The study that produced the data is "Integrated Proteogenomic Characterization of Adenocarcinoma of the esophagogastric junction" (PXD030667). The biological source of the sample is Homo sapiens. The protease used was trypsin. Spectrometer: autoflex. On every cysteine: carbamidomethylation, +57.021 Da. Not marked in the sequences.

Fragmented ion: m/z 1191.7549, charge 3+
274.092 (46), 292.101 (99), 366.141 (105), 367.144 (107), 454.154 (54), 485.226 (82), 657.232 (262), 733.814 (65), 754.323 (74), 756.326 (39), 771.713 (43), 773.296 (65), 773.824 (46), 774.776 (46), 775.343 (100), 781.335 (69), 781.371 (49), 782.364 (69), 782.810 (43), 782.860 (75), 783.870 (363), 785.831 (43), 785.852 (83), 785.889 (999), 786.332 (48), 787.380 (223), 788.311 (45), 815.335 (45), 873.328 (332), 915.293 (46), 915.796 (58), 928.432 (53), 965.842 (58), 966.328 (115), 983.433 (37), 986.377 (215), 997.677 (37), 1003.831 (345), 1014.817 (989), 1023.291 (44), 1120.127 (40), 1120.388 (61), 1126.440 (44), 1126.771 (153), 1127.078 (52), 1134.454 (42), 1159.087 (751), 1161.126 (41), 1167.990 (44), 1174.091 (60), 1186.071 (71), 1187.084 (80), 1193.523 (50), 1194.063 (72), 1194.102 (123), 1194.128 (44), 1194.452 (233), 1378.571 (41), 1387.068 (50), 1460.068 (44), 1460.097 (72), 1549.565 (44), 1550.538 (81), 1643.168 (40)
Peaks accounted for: no assignments
Peptide: unknown